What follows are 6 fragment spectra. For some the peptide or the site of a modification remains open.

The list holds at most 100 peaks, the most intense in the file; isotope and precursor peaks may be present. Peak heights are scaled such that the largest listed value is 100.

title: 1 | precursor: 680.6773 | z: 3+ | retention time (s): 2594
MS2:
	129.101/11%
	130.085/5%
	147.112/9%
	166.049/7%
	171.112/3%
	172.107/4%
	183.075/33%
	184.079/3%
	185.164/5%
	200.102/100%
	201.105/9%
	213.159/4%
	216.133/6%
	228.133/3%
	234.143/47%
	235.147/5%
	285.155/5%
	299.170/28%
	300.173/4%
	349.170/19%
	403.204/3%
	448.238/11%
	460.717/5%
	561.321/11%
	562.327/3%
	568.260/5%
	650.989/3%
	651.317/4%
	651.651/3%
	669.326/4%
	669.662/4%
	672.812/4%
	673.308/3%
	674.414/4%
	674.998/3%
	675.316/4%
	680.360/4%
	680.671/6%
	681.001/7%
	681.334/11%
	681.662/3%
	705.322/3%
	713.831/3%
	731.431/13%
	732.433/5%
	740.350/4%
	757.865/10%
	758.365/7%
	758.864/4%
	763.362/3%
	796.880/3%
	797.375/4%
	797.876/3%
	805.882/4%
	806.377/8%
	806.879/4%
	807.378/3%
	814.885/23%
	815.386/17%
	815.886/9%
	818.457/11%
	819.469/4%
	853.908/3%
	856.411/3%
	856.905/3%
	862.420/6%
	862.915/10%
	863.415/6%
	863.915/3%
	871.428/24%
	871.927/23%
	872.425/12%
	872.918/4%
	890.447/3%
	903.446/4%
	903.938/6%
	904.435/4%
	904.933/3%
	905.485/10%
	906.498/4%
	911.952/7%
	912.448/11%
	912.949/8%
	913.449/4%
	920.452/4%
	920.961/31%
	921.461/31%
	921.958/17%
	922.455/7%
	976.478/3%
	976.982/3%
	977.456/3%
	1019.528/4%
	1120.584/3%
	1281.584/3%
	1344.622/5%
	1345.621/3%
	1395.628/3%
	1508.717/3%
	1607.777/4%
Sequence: AQVLNGLSDTNSSGLLVDSK, carrying a sodium ion in place of a proton (+21.982 Da) at an undetermined site 0.90
Protein: Guanyl-specific ribonuclease pgl-1 (pgl-1, Q9TZQ3)
Fragment matches:
y1 +K	147.112
y2 +S	234.143
y3 +D	349.170
y4 +V	448.238
y5 +L	561.321
y7 +GL	731.431
y8 +S	818.457
y9 +S	905.485
y10 +N	1019.528
y11 +T	1120.584
y13 +SD[+21.9819]	1344.622
y13 2+	672.812
y15 2+ +GL	757.865
y16 2+ +N	814.885
y17 2+ +L	871.428
y18 2+ +V	920.961
b2 +AQ	200.102
b3 +V	299.170
y1-H2O	129.101
y1-NH3	130.085
y2-H2O	216.133
y16-H2O 2+	805.882
y16-NH3 2+	806.377
y17-H2O 2+	862.420
y17-NH3 2+	862.915
y18-H2O 2+	911.952
y18-NH3 2+	912.448
y19-NH3 2+	976.478
b2-NH3	183.075
a2	172.107
precursor-NH3 3+	674.998
precursor 3+	680.671
int. GL	171.112
int. VL-CO	185.164
int. VL	213.159
int. QV	228.133
int. LNG	285.155
b2-NH3 13C	184.079
b2 13C	201.105
y2 13C	235.147
b3 13C	300.173
y5 13C	562.327
y13 2+ 13C	673.308
precursor 3+ 13C	681.001
precursor 3+ 13C2	681.334
precursor 3+ 13C3	681.662
y7 13C	732.433
y15 2+ 13C	758.365
y15 2+ 13C2	758.864
y16-NH3 2+ 13C	806.879
y16-NH3 2+ 13C2	807.378
y16 2+ 13C	815.386
y16 2+ 13C2	815.886
y17-NH3 2+ 13C	863.415
y17-NH3 2+ 13C2	863.915
y17 2+ 13C	871.927
y17 2+ 13C2	872.425
y18-NH3 2+ 13C	912.949
y18-NH3 2+ 13C2	913.449
y18 2+ 13C	921.461
y18 2+ 13C2	921.958
y18 2+ 13C3	922.455
y19-NH3 2+ 13C	976.982
y13 13C	1345.621

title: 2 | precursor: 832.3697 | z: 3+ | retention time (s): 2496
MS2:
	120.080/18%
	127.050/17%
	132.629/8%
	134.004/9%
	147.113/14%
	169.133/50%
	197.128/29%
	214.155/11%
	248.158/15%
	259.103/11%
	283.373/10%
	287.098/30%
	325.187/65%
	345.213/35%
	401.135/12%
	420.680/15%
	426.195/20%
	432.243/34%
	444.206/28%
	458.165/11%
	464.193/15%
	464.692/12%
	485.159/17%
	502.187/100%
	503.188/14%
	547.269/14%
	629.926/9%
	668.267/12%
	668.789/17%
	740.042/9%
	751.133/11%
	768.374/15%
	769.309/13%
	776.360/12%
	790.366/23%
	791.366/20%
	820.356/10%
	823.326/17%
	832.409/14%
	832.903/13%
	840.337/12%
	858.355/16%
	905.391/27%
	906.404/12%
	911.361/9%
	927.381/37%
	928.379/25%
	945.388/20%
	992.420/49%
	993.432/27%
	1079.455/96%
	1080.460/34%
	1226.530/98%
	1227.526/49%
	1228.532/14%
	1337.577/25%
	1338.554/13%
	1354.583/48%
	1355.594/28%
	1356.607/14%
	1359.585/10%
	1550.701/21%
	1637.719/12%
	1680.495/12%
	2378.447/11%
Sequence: ND[+57.0215]NTPSTASPVQFSSDGWDSPTK 0.60; else [+57.0215]-NDNTPSTASPVQFSSDGWDSPTK 0.15
Too few site-determining ions to place the modification firmly.
Fragment matches (best match):
y1 +K	147.113
y2 +T	248.158
y3 +P	345.213
y4 +S	432.243
y5 +D	547.269
y7 +GW	790.366
y8 +D	905.391
y9 +S	992.420
y10 +S	1079.455
y11 +F	1226.530
y12 +Q	1354.583
y14 +PV	1550.701
y15 +S	1637.719
b2 +ND[+57.0215]	287.098
b3 +N	401.135
b4 +T	502.187
b8	858.355
b9 +S	945.388
y12-NH3	1337.577
y12-H2O 2+	668.789
b4-NH3	485.159
b6-H2O	668.267
b7-H2O	769.309
b8-H2O	840.337
b9-H2O	927.381
a2	259.103
int. PV-CO	169.133
int. PV	197.128
int. PVQ	325.187
int. PSTAS	444.206
imm(F)	120.080
b4 13C	503.188
y7 13C	791.366
b9-H2O 13C	928.379
y9 13C	993.432
y10 13C	1080.460
y11 13C	1227.526
y11 13C2	1228.532
y12 13C	1355.594
y12 13C2	1356.607

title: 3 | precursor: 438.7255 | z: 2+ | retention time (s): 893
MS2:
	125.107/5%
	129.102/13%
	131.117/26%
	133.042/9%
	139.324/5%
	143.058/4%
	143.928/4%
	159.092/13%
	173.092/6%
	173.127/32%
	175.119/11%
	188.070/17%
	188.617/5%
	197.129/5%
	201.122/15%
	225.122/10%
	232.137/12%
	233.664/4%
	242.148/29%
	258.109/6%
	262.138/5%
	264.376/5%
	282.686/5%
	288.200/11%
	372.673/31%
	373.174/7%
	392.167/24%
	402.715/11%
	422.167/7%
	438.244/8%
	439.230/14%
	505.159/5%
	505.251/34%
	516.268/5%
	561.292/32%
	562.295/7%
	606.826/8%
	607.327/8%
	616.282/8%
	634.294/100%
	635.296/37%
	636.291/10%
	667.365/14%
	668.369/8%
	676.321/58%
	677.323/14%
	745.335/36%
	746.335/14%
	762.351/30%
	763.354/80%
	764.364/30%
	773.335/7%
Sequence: IQEIC[+57.0215]GR as its M+1 isotope 0.99
Monoisotopic mass: 874.4331 Da | Matched intensity: 51% | Backbone bonds with an ion: 6 of 6 | Protein: Protein lin-61 (lin-61, B2D6M2)
Fragment matches:
y1 +R	175.119
y2 +G	232.137
y3 +C[+57.0215]	392.167
y4 +I	505.251
y5 +E	634.294
y6 +Q	762.351
b2 +IQ	242.148
y5-H2O	616.282
y6-H2O 2+	372.673
b2-NH3	225.122
int. QE	258.109
imm(C(cam))	133.042
y6-H2O 2+ 13C	373.174
y5 13C	635.296
y6 13C	763.354
y6 13C2	764.364

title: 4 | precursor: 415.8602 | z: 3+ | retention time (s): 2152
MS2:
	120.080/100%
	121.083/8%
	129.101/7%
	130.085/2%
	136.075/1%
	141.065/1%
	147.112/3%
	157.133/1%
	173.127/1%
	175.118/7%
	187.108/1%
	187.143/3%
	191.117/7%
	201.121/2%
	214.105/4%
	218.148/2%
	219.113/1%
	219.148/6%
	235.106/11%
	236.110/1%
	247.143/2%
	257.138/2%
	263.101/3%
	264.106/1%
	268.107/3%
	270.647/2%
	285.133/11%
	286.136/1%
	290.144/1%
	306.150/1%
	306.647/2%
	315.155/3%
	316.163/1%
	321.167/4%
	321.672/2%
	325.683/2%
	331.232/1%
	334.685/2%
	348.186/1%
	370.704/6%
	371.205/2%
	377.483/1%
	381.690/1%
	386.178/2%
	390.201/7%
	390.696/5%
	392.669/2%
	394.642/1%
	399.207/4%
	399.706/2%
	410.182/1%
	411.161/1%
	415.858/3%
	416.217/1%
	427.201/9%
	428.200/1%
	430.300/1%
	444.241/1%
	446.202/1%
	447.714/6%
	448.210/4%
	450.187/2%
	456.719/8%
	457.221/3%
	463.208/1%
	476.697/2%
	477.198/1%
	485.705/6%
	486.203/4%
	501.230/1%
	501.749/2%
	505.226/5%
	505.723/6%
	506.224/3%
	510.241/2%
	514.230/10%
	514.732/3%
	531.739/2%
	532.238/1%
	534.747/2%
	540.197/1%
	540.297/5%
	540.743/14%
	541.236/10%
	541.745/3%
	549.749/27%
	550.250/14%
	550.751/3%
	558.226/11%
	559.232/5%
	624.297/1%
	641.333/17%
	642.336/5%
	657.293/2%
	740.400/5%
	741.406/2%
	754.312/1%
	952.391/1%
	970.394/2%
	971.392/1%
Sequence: FADDESIVIAK with a calcium ion in place of two protons (+37.947 Da) (unlocalised) 0.90
Protein: Protein disulfide-isomerase 2 (pdi-2, Q17770)
Fragment matches:
y1 +K	147.112
y2 +A	218.148
y3 +I	331.232
y4 +V	430.300
y7 2+ +E[+37.9469]SI	399.207
y8 2+ +D	456.719
y9 2+ +D	514.230
y10 2+ +A	549.749
b2 +FA	219.113
y1-H2O	129.101
y1-NH3	130.085
y2-NH3	201.121
y7-H2O 2+	390.201
y7-NH3 2+	390.696
y8-H2O 2+	447.714
y8-NH3 2+	448.210
y9-H2O 2+	505.226
y9-NH3 2+	505.723
y10-H2O 2+	540.743
y10-NH3 2+	541.236
a2	191.117
precursor-NH3 3+	410.182
precursor 3+	415.858
imm(F)	120.080
imm(F) 13C	121.083
y7 2+ 13C	399.706
y8 2+ 13C	457.221
y9-NH3 2+ 13C	506.224
y9 2+ 13C	514.732
y10 2+ 13C	550.250
y10 2+ 13C2	550.751

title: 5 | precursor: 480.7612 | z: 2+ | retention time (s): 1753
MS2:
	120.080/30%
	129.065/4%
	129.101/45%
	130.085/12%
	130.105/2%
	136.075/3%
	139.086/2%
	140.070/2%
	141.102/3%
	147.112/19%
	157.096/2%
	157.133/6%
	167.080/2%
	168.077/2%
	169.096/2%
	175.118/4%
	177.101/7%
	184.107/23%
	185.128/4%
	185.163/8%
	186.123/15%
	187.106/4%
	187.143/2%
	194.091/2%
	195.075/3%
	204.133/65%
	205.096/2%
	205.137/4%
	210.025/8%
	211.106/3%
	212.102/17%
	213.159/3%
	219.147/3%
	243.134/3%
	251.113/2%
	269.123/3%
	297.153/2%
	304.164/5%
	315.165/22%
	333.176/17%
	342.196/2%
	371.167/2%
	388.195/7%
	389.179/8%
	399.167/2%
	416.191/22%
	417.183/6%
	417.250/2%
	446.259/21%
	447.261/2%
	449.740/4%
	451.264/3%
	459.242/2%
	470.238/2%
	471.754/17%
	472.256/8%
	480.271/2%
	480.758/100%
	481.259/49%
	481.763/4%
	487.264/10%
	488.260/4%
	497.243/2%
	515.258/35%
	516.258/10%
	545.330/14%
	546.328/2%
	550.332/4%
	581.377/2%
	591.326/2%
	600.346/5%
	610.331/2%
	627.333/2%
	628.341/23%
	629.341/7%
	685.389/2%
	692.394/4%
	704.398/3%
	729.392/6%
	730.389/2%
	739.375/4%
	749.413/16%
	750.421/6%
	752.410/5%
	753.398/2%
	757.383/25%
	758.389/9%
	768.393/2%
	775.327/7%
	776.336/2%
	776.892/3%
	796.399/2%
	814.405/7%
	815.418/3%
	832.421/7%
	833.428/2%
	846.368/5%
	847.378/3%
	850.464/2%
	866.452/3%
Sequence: QT[-18.0106]GFVLEGK 0.85
Monoisotopic mass: 959.5076 Da | Matched intensity: 84% | Backbone bonds with an ion: 7 of 8 | Protein: Small ribosomal subunit protein uS2 (rps-0, P46769)
Fragment matches:
y1 +K	147.112
y2 +G	204.133
y3 +E	333.176
y4 +L	446.259
y5 +V	545.330
y6 +F	692.394
y7 +G	749.413
b2 +QT[-18.0106]	212.102
b3 +G	269.123
b4 +F	416.191
b5 +V	515.258
b6 +L	628.341
b7 +E	757.383
b8 +G	814.405
y1-H2O	129.101
y1-NH3	130.085
y2-H2O	186.123
y2-NH3	187.106
y3-H2O	315.165
y8-NH3	815.418
b2-H2O	194.091
b2-NH3	195.075
b3-H2O	251.113
b4-NH3	399.167
b5-H2O	497.243
b6-H2O	610.331
b7-H2O	739.375
b8-H2O	796.399
a2	184.107
a4	388.195
a5	487.264
a6	600.346
a7	729.392
precursor-H2O 2+	471.754
precursor 2+	480.758
int. GF-CO	177.101
int. VL-CO	185.163
int. GF	205.096
int. VL	213.159
int. LE	243.134
int. GFV	304.164
int. GFVL	417.250
imm(F)	120.080
y1-H2O 13C	130.105
y2 13C	205.137
y4 13C	447.261
precursor-H2O 2+ 13C	472.256
precursor 2+ 13C	481.259
precursor 2+ 13C2	481.763
b5 13C	516.258
y5 13C	546.328
b6 13C	629.341
a7 13C	730.389
y7 13C	750.421
b7 13C	758.389

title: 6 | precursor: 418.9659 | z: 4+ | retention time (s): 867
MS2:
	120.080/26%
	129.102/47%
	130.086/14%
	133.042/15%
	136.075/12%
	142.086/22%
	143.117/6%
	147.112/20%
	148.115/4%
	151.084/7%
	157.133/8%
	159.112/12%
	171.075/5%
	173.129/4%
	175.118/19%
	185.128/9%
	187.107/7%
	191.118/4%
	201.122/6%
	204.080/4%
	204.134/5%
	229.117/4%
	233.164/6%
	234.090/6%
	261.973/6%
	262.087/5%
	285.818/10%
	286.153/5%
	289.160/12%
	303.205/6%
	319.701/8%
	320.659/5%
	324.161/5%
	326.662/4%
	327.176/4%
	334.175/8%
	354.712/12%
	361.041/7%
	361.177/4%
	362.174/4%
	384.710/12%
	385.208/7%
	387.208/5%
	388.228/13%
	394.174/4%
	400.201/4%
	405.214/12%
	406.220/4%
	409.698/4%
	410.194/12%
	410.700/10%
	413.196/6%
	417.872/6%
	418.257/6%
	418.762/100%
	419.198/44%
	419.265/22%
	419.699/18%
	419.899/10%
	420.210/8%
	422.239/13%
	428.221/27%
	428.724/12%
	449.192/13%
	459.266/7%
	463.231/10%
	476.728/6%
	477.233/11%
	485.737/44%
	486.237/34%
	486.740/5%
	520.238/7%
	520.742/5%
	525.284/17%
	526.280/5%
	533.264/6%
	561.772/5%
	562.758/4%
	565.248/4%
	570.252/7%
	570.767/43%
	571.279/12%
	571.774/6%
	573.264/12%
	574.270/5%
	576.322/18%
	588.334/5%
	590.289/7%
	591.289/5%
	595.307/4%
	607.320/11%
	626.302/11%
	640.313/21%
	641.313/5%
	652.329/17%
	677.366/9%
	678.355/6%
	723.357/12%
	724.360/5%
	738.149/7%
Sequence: K[+58.0055]FAQGLDSKDHVNR 0.70
Fragment matches:
y1 +R	175.118
y2 +N	289.160
y3 +V	388.228
y4 +H	525.284
y5 +D	640.313
y5 2+	320.659
y6 2+ +K	384.710
y7 2+ +S	428.221
y7 3+	285.818
y8 2+ +D	485.737
y8 3+	324.161
b2 +K[+58.0055]F	334.175
b3 +A	405.214
b4 +Q	533.264
b5 +G	590.289
b7 2+ +LD	409.698
y8-H2O 2+	476.728
y11-NH3 2+	626.302
b5-NH3	573.264
a1	159.112
imm(F)	120.080
y7 3+ 13C	286.153
y6 2+ 13C	385.208
b3 13C	406.220
y7 2+ 13C	428.724
y8 2+ 13C	486.237
y8 2+ 13C2	486.740
b5-NH3 13C	574.270
b5 13C	591.289
y5 13C	641.313

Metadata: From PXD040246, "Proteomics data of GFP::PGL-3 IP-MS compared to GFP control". The origin of the sample is Caenorhabditis elegans. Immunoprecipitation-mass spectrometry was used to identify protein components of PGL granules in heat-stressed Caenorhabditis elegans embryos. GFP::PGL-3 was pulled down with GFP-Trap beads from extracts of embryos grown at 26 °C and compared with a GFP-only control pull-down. Sample details: material: embryos; treatment: heat stress (26 °C); extract: GFP-Trap immunoprecipitation. Proteolytic enzyme: trypsin. Mass spectrometer: Orbitrap Exploris 480. Fragmentation method: HCD.